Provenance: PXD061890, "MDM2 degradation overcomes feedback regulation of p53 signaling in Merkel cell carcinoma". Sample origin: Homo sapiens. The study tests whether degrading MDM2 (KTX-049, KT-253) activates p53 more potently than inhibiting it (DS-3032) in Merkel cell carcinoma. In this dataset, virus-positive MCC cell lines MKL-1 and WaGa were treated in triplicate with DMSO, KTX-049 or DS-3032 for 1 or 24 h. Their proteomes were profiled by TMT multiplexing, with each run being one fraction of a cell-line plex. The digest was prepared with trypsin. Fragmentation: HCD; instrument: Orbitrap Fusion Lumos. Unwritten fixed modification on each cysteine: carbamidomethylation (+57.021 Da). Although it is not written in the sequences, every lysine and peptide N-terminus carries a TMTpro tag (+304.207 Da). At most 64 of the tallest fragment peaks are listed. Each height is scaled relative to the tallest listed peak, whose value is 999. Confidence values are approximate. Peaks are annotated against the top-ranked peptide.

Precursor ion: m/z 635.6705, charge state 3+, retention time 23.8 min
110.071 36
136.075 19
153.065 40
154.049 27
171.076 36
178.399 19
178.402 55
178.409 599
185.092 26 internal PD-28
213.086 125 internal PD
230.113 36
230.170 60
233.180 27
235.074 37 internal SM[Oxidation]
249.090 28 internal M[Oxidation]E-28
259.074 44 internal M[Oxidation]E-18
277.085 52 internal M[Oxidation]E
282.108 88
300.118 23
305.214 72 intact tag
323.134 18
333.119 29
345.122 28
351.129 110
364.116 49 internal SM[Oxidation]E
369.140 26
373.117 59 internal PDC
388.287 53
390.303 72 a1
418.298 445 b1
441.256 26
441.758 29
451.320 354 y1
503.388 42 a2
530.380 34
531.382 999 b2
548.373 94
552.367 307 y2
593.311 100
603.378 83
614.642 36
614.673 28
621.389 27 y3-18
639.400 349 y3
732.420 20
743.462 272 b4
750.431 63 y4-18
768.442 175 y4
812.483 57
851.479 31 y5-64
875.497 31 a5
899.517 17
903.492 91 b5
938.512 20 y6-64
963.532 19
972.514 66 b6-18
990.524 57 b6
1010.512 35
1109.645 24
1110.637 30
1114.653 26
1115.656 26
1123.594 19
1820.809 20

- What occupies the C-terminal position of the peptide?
  K = lysine.

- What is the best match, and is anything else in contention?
  #1 IIPDCSM[Oxidation]ESTK | high

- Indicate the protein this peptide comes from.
  Upstream stimulatory factor 1 (USF1, P22415), residues 225 to 235.